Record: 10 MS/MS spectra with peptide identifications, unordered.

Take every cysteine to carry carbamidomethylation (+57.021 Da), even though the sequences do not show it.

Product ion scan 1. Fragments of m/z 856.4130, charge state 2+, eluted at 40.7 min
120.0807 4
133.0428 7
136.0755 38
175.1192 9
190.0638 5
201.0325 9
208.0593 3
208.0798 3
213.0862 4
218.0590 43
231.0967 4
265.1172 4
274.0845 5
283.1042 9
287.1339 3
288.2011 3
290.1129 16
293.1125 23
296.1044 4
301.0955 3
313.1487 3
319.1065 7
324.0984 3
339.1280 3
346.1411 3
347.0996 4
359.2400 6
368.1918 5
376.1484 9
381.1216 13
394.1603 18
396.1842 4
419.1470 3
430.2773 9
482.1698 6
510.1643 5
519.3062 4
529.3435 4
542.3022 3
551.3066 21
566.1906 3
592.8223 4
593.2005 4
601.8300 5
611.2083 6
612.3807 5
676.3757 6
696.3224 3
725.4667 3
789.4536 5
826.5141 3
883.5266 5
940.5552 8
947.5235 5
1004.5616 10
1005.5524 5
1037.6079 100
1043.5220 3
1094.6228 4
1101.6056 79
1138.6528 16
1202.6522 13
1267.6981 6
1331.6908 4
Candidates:
1) GCYETPGGTIM(ox)VAALR | 99%
Matched peaks:
* 175.1192 = y1
* 288.2011 = y2
* 359.2400 = y3
* 430.2773 = y4
* 529.3435 = y5
* 676.3757 = y6
* 789.4536 = y7
* 947.5235 = y9
* 1004.5616 = y10
* 1101.6056 = y11
* 551.3066 = y11++
* 1202.6522 = y12
* 601.8300 = y12++
* 1331.6908 = y13
* 218.0590 = b2
* 381.1216 = b3
* 510.1643 = b4
* 611.2083 = b5
* 612.3807 = y6-CH4SO
* 725.4667 = y7-CH4SO
* 826.5141 = y8-CH4SO
* 940.5552 = y10-CH4SO
* 1037.6079 = y11-CH4SO
* 519.3062 = y11-CH4SO++
* 542.3022 = y11-H2O++
* 1138.6528 = y12-CH4SO
* 592.8223 = y12-H2O++
* 1267.6981 = y13-CH4SO
* 593.2005 = b5-H2O
* 190.0638 = a2
* 482.1698 = a4
* 213.0862 = internal ET-H2O
* 231.0967 = internal ET
* 265.1172 = internal YE-CO
* 293.1125 = internal YE
* 296.1044 = internal CY-CO
* 313.1487 = internal TPGG
* 324.0984 = internal CY
* 376.1484 = internal YET-H2O
* 394.1603 = internal YET
* 133.0428 = immonium C(cam)
* 136.0755 = immonium Y

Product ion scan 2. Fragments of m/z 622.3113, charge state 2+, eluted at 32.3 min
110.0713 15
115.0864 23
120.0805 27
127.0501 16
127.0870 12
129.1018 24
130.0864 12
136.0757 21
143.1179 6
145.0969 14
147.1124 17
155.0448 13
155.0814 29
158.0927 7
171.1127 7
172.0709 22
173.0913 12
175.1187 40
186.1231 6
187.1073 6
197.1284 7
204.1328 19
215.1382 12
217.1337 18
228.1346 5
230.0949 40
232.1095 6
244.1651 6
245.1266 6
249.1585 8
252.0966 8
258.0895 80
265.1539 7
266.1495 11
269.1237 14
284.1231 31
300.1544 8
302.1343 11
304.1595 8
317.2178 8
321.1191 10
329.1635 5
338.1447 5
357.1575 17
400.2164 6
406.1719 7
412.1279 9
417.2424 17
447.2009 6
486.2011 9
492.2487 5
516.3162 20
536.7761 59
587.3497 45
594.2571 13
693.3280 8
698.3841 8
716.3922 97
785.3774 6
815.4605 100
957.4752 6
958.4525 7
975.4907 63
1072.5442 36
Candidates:
1) GNPCVEAVLER | 99%
Matched peaks:
* 175.1187 = y1
* 304.1595 = y2
* 417.2424 = y3
* 516.3162 = y4
* 587.3497 = y5
* 716.3922 = y6
* 815.4605 = y7
* 975.4907 = y8
* 1072.5442 = y9
* 536.7761 = y9++
* 172.0709 = b2
* 269.1237 = b3
* 158.0927 = y1-NH3
* 400.2164 = y3-NH3
* 698.3841 = y6-H2O
* 957.4752 = y8-H2O
* 155.0448 = b2-NH3
* 252.0966 = b3-NH3
* 412.1279 = b4-NH3
* 143.1179 = internal AV-CO
* 171.1127 = internal AV
* 230.0949 = internal PC-CO
* 258.0895 = internal PC
* 300.1544 = internal VEA
* 357.1575 = internal PCV
* 486.2011 = internal PCVE

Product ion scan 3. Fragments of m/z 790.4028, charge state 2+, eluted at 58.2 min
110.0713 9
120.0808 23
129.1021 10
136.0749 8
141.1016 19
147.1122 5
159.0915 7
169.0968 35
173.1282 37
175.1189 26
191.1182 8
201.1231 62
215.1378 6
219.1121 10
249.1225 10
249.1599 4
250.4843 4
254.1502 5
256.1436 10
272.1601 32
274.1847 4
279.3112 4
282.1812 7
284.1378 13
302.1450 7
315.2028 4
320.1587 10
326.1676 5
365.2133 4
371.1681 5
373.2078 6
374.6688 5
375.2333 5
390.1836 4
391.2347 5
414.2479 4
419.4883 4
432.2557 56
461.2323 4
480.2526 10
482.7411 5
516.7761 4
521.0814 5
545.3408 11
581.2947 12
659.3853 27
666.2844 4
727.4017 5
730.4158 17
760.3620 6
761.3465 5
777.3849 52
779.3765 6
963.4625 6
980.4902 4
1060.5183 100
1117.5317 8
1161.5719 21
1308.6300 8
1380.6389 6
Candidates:
1) SIAFTPWPAEFASR | 99%
Matched peaks:
* 175.1189 = y1
* 480.2526 = y4
* 777.3849 = y7
* 963.4625 = y8
* 1060.5183 = y9
* 1161.5719 = y10
* 581.2947 = y10++
* 1308.6300 = y11
* 201.1231 = b2
* 272.1601 = b3
* 760.3620 = y7-NH3
* 254.1502 = b3-H2O
* 173.1282 = a2
* 141.1016 = internal PA-CO
* 169.0968 = internal PA
* 191.1182 = internal AF-CO
* 219.1121 = internal AF
* 249.1225 = internal FT
* 256.1436 = internal PW-CO
* 284.1378 = internal PW
* 320.1587 = internal AFT
* 120.0808 = immonium F
* 159.0915 = immonium W

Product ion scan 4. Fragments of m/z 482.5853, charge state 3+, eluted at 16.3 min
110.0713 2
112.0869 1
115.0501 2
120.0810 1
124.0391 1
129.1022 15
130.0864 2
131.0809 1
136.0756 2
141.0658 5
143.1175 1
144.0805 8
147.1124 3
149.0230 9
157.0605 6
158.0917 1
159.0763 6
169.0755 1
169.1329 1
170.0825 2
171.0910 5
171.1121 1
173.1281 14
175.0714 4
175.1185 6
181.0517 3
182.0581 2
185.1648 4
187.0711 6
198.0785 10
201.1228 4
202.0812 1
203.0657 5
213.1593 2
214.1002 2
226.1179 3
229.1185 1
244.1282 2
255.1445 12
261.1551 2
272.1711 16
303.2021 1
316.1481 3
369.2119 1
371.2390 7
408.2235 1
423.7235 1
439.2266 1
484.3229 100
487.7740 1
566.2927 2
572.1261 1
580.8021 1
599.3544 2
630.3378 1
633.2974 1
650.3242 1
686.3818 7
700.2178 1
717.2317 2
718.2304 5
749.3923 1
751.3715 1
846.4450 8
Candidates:
1) GEVADKPVQNFGGK | 90%
Matched peaks:
* 147.1124 = y1
* 261.1551 = y3
* 131.0809 = y3++
* 408.2235 = y4
* 650.3242 = y6
* 749.3923 = y7
* 846.4450 = y8
* 423.7235 = y8++
* 487.7740 = y9++
* 580.8021 = y11++
* 630.3378 = y12++
* 187.0711 = b2
* 129.1022 = y1-H2O
* 130.0864 = y1-NH3
* 244.1282 = y3-NH3
* 633.2974 = y6-NH3
* 159.0763 = a2
* 120.0810 = immonium F

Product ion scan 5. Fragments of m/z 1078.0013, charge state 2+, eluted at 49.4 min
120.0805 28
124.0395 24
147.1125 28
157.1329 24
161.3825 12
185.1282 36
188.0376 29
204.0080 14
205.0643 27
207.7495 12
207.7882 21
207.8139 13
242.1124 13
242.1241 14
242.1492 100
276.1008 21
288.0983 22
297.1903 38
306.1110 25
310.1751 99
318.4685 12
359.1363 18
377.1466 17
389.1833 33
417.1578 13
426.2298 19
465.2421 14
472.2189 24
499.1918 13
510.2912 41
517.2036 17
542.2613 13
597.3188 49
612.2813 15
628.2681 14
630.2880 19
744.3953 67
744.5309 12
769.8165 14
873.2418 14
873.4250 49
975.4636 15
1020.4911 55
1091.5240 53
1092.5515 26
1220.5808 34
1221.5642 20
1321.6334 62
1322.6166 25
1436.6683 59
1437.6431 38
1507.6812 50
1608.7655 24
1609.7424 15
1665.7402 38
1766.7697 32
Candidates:
1) LAGM(ox)TGTADTEAFEFSSIYK | 99%
Matched peaks:
* 147.1125 = y1
* 310.1751 = y2
* 510.2912 = y4
* 597.3188 = y5
* 744.3953 = y6
* 873.4250 = y7
* 1020.4911 = y8
* 1091.5240 = y9
* 1220.5808 = y10
* 1321.6334 = y11
* 1436.6683 = y12
* 1507.6812 = y13
* 1608.7655 = y14
* 1665.7402 = y15
* 185.1282 = b2
* 242.1492 = b3
* 389.1833 = b4
* 472.2189 = b5-H2O
* 630.2880 = b7-H2O
* 157.1329 = a2
* 205.0643 = internal GM(ox)
* 276.1008 = internal AGM(ox)
* 288.0983 = internal GM(ox)T-H2O
* 306.1110 = internal GM(ox)T
* 377.1466 = internal AGM(ox)T
* 417.1578 = internal ADTE
* 120.0805 = immonium F

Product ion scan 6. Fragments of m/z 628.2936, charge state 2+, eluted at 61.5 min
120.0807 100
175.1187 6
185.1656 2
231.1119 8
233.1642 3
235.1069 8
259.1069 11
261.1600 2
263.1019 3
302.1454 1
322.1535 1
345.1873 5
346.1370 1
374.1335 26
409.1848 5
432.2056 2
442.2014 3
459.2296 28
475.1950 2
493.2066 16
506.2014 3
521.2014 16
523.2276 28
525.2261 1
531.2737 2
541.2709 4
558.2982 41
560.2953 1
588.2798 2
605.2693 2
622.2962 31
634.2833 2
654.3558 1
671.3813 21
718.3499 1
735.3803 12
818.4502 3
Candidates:
1) (pyro)-QFDFLVNSM(ox)R | 99%
Matched peaks:
* 175.1187 = y1
* 322.1535 = y2
* 409.1848 = y3
* 523.2276 = y4
* 622.2962 = y5
* 735.3803 = y6
* 259.1069 = b2
* 374.1335 = b3
* 521.2014 = b4
* 634.2833 = b5
* 345.1873 = y3-CH4SO
* 459.2296 = y4-CH4SO
* 506.2014 = y4-NH3
* 558.2982 = y5-CH4SO
* 605.2693 = y5-NH3
* 671.3813 = y6-CH4SO
* 718.3499 = y6-NH3
* 818.4502 = y7-CH4SO
* 231.1119 = a2
* 346.1370 = a3
* 493.2066 = a4
* 233.1642 = internal FL-CO
* 235.1069 = internal FD-CO
* 261.1600 = internal FL
* 263.1019 = internal FD
* 120.0807 = immonium F

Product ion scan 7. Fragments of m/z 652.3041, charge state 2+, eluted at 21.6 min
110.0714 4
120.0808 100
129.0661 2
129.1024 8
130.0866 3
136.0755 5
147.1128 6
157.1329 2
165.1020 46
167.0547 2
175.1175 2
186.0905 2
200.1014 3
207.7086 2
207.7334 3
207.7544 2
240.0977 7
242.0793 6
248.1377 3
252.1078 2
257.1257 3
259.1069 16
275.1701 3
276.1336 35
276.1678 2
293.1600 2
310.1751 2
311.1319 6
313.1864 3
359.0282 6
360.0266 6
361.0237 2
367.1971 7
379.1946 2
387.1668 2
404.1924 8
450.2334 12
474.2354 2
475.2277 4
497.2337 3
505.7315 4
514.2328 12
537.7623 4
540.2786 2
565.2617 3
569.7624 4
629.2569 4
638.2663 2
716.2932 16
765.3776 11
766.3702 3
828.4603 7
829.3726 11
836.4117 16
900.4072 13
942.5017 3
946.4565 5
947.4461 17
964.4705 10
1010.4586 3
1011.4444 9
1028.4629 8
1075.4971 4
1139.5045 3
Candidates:
1) FQQALSDM(ox)GYK | 99%
Matched peaks:
* 147.1128 = y1
* 310.1751 = y2
* 367.1971 = y3
* 514.2328 = y4
* 629.2569 = y5
* 716.2932 = y6
* 829.3726 = y7
* 900.4072 = y8
* 1028.4629 = y9
* 276.1336 = b2
* 404.1924 = b3
* 475.2277 = b4
* 129.1024 = y1-H2O
* 130.0866 = y1-NH3
* 450.2334 = y4-CH4SO
* 565.2617 = y5-CH4SO
* 765.3776 = y7-CH4SO
* 836.4117 = y8-CH4SO
* 964.4705 = y9-CH4SO
* 1010.4586 = y9-H2O
* 1011.4444 = y9-NH3
* 505.7315 = y9-H2O++
* 569.7624 = y10-H2O++
* 259.1069 = b2-NH3
* 387.1668 = b3-NH3
* 248.1377 = a2
* 200.1014 = internal QA
* 257.1257 = internal QQ
* 313.1864 = internal QAL
* 120.0808 = immonium F
* 136.0755 = immonium Y

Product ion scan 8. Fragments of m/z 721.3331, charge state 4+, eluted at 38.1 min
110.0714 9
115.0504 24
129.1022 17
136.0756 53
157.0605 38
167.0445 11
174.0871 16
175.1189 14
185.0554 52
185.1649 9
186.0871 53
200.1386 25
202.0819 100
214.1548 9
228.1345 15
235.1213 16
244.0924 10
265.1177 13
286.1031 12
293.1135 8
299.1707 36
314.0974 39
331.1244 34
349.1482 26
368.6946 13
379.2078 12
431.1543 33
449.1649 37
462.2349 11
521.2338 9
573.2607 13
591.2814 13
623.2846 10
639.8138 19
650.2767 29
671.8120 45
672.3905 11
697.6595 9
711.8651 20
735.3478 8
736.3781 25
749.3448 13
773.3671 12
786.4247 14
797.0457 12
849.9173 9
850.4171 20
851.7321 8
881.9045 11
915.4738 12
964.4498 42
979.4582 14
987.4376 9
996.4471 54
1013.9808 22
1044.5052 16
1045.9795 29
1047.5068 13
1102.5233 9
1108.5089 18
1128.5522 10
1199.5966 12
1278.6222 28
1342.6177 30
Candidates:
1) SNEYANLVGGDKYEPHEENPM(ox)LGFR | 99%
Matched peaks:
* 175.1189 = y1
* 379.2078 = y3
* 736.3781 = y6
* 368.6946 = y6++
* 850.4171 = y7
* 979.4582 = y8
* 1108.5089 = y9
* 623.2846 = y10++
* 1342.6177 = y11
* 671.8120 = y11++
* 881.9045 = y14++
* 996.4471 = y17++
* 1045.9795 = y18++
* 697.6595 = y18+++
* 1102.5233 = y19++
* 735.3478 = y19+++
* 773.3671 = y20+++
* 797.0457 = y21+++
* 202.0819 = b2
* 331.1244 = b3
* 786.4247 = y7-CH4SO
* 1044.5052 = y9-CH4SO
* 1278.6222 = y11-CH4SO
* 639.8138 = y11-CH4SO++
* 849.9173 = y14-CH4SO++
* 964.4498 = y17-CH4SO++
* 1013.9808 = y18-CH4SO++
* 185.0554 = b2-NH3
* 314.0974 = b3-NH3
* 174.0871 = a2
* 115.0504 = internal GG
* 186.0871 = internal AN
* 200.1386 = internal NL-CO
* 228.1345 = internal NL
* 244.0924 = internal NE
* 265.1177 = internal EY-CO
* 293.1135 = internal EY
* 299.1707 = internal ANL
* 349.1482 = internal YAN
* 462.2349 = internal YANL
* 110.0714 = immonium H
* 136.0756 = immonium Y

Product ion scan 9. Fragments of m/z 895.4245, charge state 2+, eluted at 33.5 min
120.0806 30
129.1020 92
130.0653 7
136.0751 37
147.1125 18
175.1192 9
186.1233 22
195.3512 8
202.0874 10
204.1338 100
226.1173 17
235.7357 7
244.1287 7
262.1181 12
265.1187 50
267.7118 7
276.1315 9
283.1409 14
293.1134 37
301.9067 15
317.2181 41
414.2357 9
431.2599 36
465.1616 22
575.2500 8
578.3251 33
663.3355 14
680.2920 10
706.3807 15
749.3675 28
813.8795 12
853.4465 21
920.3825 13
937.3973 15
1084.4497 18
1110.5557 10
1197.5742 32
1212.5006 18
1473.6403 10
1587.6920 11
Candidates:
1) YEGDKSEQFQFNIGK | 99%
Matched peaks:
* 147.1125 = y1
* 204.1338 = y2
* 317.2181 = y3
* 431.2599 = y4
* 578.3251 = y5
* 706.3807 = y6
* 853.4465 = y7
* 1110.5557 = y9
* 1197.5742 = y10
* 663.3355 = y11++
* 749.3675 = y13++
* 813.8795 = y14++
* 293.1134 = b2
* 465.1616 = b4
* 680.2920 = b6
* 937.3973 = b8
* 1084.4497 = b9
* 1212.5006 = b10
* 1473.6403 = b12
* 129.1020 = y1-H2O
* 186.1233 = y2-H2O
* 414.2357 = y4-NH3
* 575.2500 = b5-H2O
* 265.1187 = a2
* 244.1287 = internal DK
* 262.1181 = internal FN
* 276.1315 = internal QF
* 120.0806 = immonium F
* 136.0751 = immonium Y

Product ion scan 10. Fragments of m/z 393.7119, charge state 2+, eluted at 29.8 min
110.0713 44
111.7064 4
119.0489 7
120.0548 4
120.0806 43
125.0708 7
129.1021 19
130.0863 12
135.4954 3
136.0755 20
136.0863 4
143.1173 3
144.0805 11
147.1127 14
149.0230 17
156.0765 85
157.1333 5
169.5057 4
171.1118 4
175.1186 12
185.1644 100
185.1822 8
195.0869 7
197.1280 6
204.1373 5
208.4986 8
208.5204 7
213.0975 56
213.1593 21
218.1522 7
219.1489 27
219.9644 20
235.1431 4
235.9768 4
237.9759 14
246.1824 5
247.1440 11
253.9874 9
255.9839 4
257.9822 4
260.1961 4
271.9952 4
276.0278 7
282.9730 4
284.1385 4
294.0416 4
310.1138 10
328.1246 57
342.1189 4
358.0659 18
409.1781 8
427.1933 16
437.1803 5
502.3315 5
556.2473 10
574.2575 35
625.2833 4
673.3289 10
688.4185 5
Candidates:
1) IVFVDGH | 90%
2) LVFVDGH | 10%
I/L variants: identical fragment masses.
Matched peaks (best match):
* 156.0765 = y1
* 213.0975 = y2
* 328.1246 = y3
* 427.1933 = y4
* 574.2575 = y5
* 673.3289 = y6
* 213.1593 = b2
* 195.0869 = y2-H2O
* 310.1138 = y3-H2O
* 409.1781 = y4-H2O
* 556.2473 = y5-H2O
* 185.1644 = a2
* 219.1489 = internal VF-CO
* 247.1440 = internal VF
* 110.0713 = immonium H
* 120.0806 = immonium F

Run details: Proteins were subjected to digestion with trypsin. Instrument: Q Exactive, HCD.